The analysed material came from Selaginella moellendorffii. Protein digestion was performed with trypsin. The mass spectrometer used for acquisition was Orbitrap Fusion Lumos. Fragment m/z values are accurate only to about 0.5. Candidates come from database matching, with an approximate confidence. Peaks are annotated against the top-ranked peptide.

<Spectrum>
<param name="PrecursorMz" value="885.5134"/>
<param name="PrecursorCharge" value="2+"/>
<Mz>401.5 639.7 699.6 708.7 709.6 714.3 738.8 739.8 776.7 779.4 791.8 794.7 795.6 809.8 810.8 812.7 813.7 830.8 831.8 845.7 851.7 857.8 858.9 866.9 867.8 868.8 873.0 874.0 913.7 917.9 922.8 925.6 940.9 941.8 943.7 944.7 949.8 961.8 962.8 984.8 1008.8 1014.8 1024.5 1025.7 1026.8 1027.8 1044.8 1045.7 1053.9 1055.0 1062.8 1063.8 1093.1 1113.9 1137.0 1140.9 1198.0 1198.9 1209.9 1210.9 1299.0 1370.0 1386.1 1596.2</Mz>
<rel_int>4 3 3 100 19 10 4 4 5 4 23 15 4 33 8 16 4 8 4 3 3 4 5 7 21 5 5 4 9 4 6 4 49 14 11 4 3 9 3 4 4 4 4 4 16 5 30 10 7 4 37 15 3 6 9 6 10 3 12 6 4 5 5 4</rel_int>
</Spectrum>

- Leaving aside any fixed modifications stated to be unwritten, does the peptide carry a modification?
  Modifications to report: none.

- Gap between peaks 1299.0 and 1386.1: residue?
  The two peaks differ by 87.1; this matches serine (S), residue mass 87.0.

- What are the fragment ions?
  708.7: y6
940.9: y8
1062.8: b11
809.8: y7
1044.8: b11-H2O
791.8: y7-H2O
709.6: y6 13C
812.7: b9-H2O
1063.8: b11 13C
941.8: y8 13C
943.7: b10-H2O
1045.7: b11-H2O 13C
1198.0: y11
961.8: b10
830.8: b9
810.8: y7 13C
1053.9: y9
922.8: y8-H2O
1140.9: y10
1370.0: b14
1386.1: y13
401.5: y3
1055.0: y9 13C
831.8: b9 13C
1299.0: y12
1596.2: b16
699.6: b8-H2O
962.8: b10 13C
1198.9: y11 13C

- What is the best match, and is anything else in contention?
  ATIVSTGSIMTPPLLIR (confident)

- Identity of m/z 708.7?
  The annotation at m/z 708.7 is y6, which stands for the last 6 residues (PPLLIR), charge 1+.

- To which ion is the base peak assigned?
  m/z 708.7 is y6: the last 6 residues (PPLLIR), charge 1+.